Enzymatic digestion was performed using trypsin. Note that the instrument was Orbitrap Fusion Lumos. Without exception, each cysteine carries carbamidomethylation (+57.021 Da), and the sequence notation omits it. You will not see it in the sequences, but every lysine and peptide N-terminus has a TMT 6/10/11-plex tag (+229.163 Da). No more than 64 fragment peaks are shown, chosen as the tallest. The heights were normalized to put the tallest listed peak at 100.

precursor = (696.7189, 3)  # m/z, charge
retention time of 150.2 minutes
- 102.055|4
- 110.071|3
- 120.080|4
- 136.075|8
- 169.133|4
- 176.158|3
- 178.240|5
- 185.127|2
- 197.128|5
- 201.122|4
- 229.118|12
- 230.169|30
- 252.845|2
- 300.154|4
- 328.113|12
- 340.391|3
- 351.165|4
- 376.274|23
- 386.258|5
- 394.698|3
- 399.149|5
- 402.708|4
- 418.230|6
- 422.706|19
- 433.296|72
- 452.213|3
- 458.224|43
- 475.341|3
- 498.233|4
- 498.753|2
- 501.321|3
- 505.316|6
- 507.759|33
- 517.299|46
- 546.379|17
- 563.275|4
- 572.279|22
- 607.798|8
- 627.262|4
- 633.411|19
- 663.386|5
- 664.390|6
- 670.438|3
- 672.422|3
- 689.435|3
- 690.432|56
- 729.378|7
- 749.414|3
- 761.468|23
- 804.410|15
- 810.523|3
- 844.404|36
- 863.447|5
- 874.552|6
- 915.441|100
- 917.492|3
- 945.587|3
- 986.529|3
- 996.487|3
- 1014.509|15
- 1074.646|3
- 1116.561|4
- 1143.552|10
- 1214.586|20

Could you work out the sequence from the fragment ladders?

Taking the precursor at m/z 696.7189 with its charge of 3+, we get a neutral mass of 2087.135 Da.

Starting from water plus a proton (19.018), the y series reads from the C-terminus:
y1 376.274: +357.256 = K(+229.16)
y2 433.296: +57.022 = G
y3 546.379: +113.083 = L/I
y4 633.411: +87.032 = S
y5 690.432: +57.021 = G
y6 761.468: +71.036 = A
y7 874.552: +113.084 = L/I
y8 945.587: +71.035 = A
Last y ion to whole peptide (MH+): 1142.56 = an unresolved gap

Reading the b ions from the N-terminus, with a proton (1.007) as the start:
b2 418.230: +417.223 = possibly G + M, or S + T, after taking off the terminal +229.16 (order not shown)
b3 517.299: +99.069 = V
b5 729.378: +212.079 = possibly D + P (order not shown)
b6 844.404: +115.026 = D
b7 915.441: +71.037 = A
b8 1014.509: +99.068 = V
b9 1143.552: +129.043 = E
b10 1214.586: +71.034 = A

Combined: (417.223 Da)V(212.079 Da)DAVEALAGSLGK. These steps give only the mass of each gap. Leu and Ile weigh the same, so both are written L.

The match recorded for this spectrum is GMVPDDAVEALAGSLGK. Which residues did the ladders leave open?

[+229.1629]-GM weighs 417.225, for the gap of 417.223.
PD weighs 212.080, for the gap of 212.079.
Peptide mass: 2087.134 Da (calculated).

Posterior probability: 0.99
Assignments:
* 376.274 = y1 +K
* 433.296 = y2 +G
* 546.379 = y3 +L
* 633.411 = y4 +S
* 690.432 = y5 +G
* 761.468 = y6 +A
* 874.552 = y7 +L
* 945.587 = y8 +A
* 418.230 = b2 +GM
* 517.299 = b3 +V
* 729.378 = b5 +PD
* 844.404 = b6 +D
* 915.441 = b7 +A
* 1014.509 = b8 +V
* 1143.552 = b9 +E
* 1214.586 = b10 +A
* 672.422 = y5-H2O
* 169.133 = internal VP-CO
* 185.127 = internal AL
* 197.128 = internal VP
* 201.122 = internal SL
* 229.118 = internal VE
* 300.154 = internal AVE
* 328.113 = internal PDD
* 399.149 = internal PDDA
* 627.262 = internal PDDAVE
* 102.055 = Imm-E
* 230.169 = cleaved tag